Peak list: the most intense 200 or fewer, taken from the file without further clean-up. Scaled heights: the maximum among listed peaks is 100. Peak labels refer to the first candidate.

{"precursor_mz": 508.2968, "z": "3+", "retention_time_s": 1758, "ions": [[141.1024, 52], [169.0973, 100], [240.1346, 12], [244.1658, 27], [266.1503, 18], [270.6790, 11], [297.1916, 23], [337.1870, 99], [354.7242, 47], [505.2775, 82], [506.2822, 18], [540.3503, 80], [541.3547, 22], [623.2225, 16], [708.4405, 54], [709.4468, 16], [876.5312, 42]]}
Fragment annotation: y2 +PK at 244.1658, y5 +PAK at 540.3503, y5 2+ at 270.6790, y7 +PA at 708.4405, y7 2+ at 354.7242, y9 +PA at 876.5312, b3 +AAP at 240.1346, internal AP-CO at 141.1024, internal AP at 169.0973, internal PAP at 266.1503, internal PAK at 297.1916, internal APAP at 337.1870, internal PAPAPA at 505.2775, internal PAPAPA isotope at 506.2822, y5 isotope at 541.3547, y7 isotope at 709.4468
Proposed sequence: AAPAPAPAPAPAPAKPK
Match probability: 90%
PTMs: none
Formula: C71H115N19O18
Calculated monoisotopic mass: 1521.8667 Da
Mass error: +1.2 ppm
Protein match: Myosin light chain 1/3, skeletal muscle isoform (Myl1, P05977)
Location: 12-28
Protein's organism: Mus musculus
Stretches of unproven order: A1-P3, A4-A8, P9-A10, P11-A12, P13-K15, P16-K17

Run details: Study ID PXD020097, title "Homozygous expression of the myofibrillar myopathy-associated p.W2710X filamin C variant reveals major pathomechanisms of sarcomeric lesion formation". The sample was sourced from Mus musculus. Sample details: material: soleus muscle fiber sarcoplasm, laser-microdissected; extract: tryptic digest. The peptides result from digestion with trypsin. Mass spectrometer used: Q Exactive.